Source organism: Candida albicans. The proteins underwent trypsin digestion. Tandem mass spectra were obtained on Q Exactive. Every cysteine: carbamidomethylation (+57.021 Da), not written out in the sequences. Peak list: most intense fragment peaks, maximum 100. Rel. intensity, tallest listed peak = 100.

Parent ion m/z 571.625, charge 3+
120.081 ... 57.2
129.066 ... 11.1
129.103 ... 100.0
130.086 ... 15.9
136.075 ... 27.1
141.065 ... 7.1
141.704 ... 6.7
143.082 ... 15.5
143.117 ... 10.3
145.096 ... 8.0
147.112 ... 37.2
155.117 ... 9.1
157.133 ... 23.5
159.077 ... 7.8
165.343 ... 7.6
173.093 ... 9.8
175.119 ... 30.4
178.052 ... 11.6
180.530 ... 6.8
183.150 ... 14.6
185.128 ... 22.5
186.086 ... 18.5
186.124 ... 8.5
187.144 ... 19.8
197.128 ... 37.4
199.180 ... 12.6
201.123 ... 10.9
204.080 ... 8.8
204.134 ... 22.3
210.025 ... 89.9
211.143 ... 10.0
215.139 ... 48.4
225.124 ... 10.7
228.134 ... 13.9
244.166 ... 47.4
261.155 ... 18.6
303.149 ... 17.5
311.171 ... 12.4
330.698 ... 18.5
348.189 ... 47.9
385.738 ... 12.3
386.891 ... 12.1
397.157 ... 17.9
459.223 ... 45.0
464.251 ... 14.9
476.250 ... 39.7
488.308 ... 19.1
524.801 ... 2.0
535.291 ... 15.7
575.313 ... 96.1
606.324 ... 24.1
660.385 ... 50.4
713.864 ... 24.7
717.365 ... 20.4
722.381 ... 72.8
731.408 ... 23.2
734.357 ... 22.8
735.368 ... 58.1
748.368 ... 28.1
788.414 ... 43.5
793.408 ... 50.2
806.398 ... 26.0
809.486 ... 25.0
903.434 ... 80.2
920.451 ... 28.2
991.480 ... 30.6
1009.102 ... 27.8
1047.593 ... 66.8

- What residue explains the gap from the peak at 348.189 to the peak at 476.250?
  The peaks are 128.061 apart, matching glutamine (Q) with residue mass 128.059.

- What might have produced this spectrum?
  KFSTAAEANAFVQSGGK
Probability correct: 99%
Lower-ranked matches: none in contention

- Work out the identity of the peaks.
  imm F 120.08
y1-H2O 129.10
y1-NH3 130.09
internal AA 143.08
internal TA-CO 145.10
y1 147.11
internal TA 173.09
internal AN 186.09
y2-H2O 186.12
y2 204.13
internal VQ 228.13
y3 261.16
y4 348.19
y5-NH3 459.22
b4 464.25
y5 476.25
b5 535.29
y6 575.31
b6 606.32
b7-H2O 717.37
y7 722.38
b7 735.37
y8 793.41
b8 806.40
b9-NH3 903.43
b9 920.45
b10 991.48